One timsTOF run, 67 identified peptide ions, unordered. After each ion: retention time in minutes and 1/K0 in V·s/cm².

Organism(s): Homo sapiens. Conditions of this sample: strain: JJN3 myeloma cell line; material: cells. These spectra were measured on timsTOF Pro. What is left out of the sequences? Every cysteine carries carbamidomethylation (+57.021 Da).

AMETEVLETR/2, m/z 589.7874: 53.6 min, 1/K0 0.885
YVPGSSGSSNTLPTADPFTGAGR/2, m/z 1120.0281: 79.5 min, 1/K0 1.195
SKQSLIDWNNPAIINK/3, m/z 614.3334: 78.0 min, 1/K0 0.818
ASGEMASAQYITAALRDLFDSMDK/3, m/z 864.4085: 116.9 min, 1/K0 1.089
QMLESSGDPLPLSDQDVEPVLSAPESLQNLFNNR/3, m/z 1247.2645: 112.3 min, 1/K0 1.154
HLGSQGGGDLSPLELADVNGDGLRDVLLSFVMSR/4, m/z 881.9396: 115.6 min, 1/K0 1.073
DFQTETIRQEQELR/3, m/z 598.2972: 62.2 min, 1/K0 0.814
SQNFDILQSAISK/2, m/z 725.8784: 84.9 min, 1/K0 0.982
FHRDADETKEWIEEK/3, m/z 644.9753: 45.3 min, 1/K0 0.879
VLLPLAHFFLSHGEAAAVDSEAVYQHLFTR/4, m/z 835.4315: 112.9 min, 1/K0 1.091
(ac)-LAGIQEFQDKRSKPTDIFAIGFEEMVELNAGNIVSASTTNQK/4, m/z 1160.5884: 101.3 min, 1/K0 1.028
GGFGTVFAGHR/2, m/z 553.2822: 49.8 min, 1/K0 0.899
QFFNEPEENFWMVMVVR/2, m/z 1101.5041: 112.4 min, 1/K0 1.182
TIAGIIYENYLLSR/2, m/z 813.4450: 100.5 min, 1/K0 1.064
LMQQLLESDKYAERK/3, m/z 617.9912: 58.5 min, 1/K0 0.863
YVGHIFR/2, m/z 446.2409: 53.7 min, 1/K0 0.806
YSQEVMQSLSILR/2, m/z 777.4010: 90.3 min, 1/K0 1.022
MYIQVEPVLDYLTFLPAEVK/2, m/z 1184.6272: 117.2 min, 1/K0 1.305
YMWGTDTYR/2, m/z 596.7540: 63.9 min, 1/K0 0.895
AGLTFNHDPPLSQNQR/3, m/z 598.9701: 56.0 min, 1/K0 0.798
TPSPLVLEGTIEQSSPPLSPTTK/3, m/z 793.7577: 93.8 min, 1/K0 1.012
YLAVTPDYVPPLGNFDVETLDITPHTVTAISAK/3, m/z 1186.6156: 109.0 min, 1/K0 1.128
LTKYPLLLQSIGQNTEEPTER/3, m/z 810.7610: 85.7 min, 1/K0 0.931
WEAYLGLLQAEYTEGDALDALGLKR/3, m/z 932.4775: 111.3 min, 1/K0 1.098
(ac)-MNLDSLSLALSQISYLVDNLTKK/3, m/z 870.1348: 119.2 min, 1/K0 1.107
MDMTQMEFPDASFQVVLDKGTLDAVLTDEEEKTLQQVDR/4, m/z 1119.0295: 112.1 min, 1/K0 1.121
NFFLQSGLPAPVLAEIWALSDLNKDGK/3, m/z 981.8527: 117.5 min, 1/K0 1.064
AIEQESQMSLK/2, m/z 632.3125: 46.9 min, 1/K0 0.911
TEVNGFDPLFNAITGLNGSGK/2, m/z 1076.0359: 108.3 min, 1/K0 1.236
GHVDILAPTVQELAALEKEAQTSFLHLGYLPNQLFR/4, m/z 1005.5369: 118.3 min, 1/K0 1.123
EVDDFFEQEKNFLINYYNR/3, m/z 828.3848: 106.8 min, 1/K0 0.928
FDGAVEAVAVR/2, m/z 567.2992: 59.5 min, 1/K0 0.839
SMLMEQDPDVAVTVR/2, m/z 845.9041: 79.5 min, 1/K0 1.033
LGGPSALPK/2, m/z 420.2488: 42.0 min, 1/K0 0.762
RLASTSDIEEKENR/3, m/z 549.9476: 32.7 min, 1/K0 0.800
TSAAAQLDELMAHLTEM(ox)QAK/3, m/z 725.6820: 99.7 min, 1/K0 0.945
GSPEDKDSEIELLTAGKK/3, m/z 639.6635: 57.0 min, 1/K0 0.876
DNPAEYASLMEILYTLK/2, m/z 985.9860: 115.6 min, 1/K0 1.154
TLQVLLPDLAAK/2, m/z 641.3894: 92.9 min, 1/K0 0.963
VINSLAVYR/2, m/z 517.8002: 86.1 min, 1/K0 0.852
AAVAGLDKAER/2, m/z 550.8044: 32.8 min, 1/K0 0.908
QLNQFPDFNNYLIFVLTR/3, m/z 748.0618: 116.4 min, 1/K0 0.902
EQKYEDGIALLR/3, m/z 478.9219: 65.4 min, 1/K0 0.779
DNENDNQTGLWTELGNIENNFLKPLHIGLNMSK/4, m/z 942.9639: 117.4 min, 1/K0 1.073
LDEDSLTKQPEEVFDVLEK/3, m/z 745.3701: 96.8 min, 1/K0 0.901
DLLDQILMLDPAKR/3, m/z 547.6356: 109.8 min, 1/K0 0.849
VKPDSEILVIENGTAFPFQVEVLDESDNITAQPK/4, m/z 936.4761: 108.6 min, 1/K0 1.099
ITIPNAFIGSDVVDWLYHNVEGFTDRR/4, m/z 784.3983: 116.2 min, 1/K0 0.979
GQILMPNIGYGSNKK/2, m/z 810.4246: 64.5 min, 1/K0 1.063
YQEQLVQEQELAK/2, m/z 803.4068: 59.8 min, 1/K0 1.057
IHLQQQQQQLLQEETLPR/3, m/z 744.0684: 71.7 min, 1/K0 0.892
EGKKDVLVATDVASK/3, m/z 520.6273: 39.1 min, 1/K0 0.766
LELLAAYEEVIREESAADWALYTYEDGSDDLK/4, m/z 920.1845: 117.3 min, 1/K0 1.106
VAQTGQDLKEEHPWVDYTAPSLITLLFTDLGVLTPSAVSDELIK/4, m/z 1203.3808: 118.9 min, 1/K0 1.158
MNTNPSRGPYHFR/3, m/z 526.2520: 38.9 min, 1/K0 0.808
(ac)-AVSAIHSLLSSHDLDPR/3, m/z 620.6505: 72.0 min, 1/K0 0.818
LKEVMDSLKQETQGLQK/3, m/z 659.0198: 64.6 min, 1/K0 0.895
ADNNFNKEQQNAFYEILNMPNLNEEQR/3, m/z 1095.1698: 101.2 min, 1/K0 1.044
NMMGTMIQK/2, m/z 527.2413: 51.3 min, 1/K0 0.833
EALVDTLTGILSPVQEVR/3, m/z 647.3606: 108.4 min, 1/K0 0.930
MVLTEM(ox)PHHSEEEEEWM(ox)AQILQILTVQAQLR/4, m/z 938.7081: 113.4 min, 1/K0 1.095
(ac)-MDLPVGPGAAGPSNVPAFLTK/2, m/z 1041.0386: 108.2 min, 1/K0 1.188
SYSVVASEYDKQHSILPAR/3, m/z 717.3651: 63.5 min, 1/K0 0.928
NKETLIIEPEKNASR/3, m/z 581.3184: 40.7 min, 1/K0 0.864
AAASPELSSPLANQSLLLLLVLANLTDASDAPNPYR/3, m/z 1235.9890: 119.0 min, 1/K0 1.342
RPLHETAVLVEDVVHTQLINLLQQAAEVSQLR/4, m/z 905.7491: 116.7 min, 1/K0 1.109
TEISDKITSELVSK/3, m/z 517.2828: 69.5 min, 1/K0 0.804